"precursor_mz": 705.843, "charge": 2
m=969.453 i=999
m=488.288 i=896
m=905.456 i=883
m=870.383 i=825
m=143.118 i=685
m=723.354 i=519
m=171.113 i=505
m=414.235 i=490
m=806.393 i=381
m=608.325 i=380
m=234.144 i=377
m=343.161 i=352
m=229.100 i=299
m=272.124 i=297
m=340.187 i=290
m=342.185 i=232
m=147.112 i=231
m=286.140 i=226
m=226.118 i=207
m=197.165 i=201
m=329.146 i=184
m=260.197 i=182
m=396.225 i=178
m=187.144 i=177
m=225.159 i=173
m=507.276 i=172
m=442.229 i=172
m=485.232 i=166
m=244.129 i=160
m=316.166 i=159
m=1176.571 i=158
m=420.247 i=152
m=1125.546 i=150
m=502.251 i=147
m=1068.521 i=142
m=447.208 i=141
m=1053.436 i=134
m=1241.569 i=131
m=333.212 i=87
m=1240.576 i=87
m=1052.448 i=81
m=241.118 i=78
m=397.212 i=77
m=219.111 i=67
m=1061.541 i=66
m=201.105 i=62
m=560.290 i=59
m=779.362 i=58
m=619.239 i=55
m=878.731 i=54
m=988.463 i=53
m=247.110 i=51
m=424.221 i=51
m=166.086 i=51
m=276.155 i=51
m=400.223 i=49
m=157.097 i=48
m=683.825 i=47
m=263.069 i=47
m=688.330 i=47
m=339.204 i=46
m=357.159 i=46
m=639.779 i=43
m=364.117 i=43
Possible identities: {"GLDGVVM[Oxidation]DTSSVSK": "99%"}
Mods: oxidation on M7; Elemental formula: C57H99N15O24S; Calculated monoisotopic mass: 1409.6708 Da; Explained intensity: 65%; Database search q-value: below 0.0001; Protein's organism: Bdellovibrio bacteriovorus; Residues whose order the peaks leave open: G1-L2
Labelled peaks:
| m/z | ion |
|---|---|
| 143.118 | a2 |
| 147.112 | y1 |
| 157.097 | internal GV |
| 171.113 | b2 |
| 234.144 | y2 |
| 247.110 | internal VM[Oxidation] |
| 263.069 | internal M[Oxidation]D |
| 272.124 | internal DGV |
| 286.140 | b3 |
| 333.212 | y3 |
| 343.161 | b4 |
| 364.117 | internal M[Oxidation]DT |
| 414.235 | a5 |
| 420.247 | y4 |
| 424.221 | b5-H2O |
| 442.229 | b5 |
| 485.232 | y9²⁺ |
| 507.276 | y5 |
| 608.325 | y6 |
| 688.330 | b7 |
| 723.354 | y7 |
| 806.393 | y8-CH4SO |
| 870.383 | y8 |
| 905.456 | y9-CH4SO |
| 969.453 | y9 |
| 1061.541 | y11-CH4SO |
| 1068.521 | y10 |
| 1125.546 | y11 |
| 1176.571 | y12-CH4SO |
| 1240.576 | y12 |
| 1241.569 | y12 iso1 |

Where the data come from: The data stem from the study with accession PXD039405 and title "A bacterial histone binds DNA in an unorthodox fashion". Sample details: organism: Bdellovibrio bacteriovorus; material: cells; extract: whole cell extract; method: Q Exactive, HCD, 120 min gradient. The protein sample was treated with trypsin for digestion. The experiment used HCD for fragmentation.